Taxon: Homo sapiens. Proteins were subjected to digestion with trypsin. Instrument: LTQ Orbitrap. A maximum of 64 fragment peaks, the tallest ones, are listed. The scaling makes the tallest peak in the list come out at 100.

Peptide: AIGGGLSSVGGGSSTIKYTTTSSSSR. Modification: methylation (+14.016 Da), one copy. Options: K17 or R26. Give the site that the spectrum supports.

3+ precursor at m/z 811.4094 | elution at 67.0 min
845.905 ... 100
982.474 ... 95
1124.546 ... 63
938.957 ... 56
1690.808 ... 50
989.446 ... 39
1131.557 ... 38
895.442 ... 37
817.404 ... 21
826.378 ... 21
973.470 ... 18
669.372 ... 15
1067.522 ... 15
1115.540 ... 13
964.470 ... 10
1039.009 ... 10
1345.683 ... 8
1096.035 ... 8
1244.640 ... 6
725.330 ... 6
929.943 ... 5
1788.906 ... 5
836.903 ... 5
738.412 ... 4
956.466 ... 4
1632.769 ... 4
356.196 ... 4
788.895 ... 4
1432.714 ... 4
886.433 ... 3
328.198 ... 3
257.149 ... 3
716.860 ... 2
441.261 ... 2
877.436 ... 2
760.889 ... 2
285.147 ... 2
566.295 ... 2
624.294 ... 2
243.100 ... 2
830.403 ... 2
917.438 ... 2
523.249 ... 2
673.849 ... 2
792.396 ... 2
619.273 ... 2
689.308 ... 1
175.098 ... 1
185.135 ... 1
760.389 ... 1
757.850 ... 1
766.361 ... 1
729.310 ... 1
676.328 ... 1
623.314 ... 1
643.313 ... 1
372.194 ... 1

Evidence: y(7) at 725.330, y(8) at 826.378 and y(9) at 989.446. Fits K17. Does not fit R26. Modification site K17, peptide AIGGGLSSVGGGSSTIK(+14.02)YTTTSSSSR.

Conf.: fairly high
Peaks accounted for: 845.91 -> y(17)++; 982.47 -> y(20)++; 1124.55 -> y(24)++; 938.96 -> y(19)++; 1690.81 -> y(17); 989.45 -> y(9); 1131.56 -> y(10); 895.44 -> y(18)++; 817.40 -> y(16)++; 826.38 -> y(8); 973.47 -> y(20)-H2O++; 1067.52 -> y(22)++; 1115.54 -> y(24)-H2O++; 1039.01 -> y(21)++; 1345.68 -> y(12); 1096.04 -> y(23)++; 1244.64 -> y(11); 725.33 -> y(7); 929.94 -> y(19)-H2O++; 836.90 -> y(17)-H2O++; 356.20 -> b(5); 788.90 -> y(15)++; 1432.71 -> y(13); 886.43 -> y(18)-H2O++; 328.20 -> a(5); 716.86 -> y(13)++; 760.89 -> y(14)++ 13C; 624.29 -> y(6); 523.25 -> y(5); 175.10 -> y(3)++; 760.39 -> y(14)++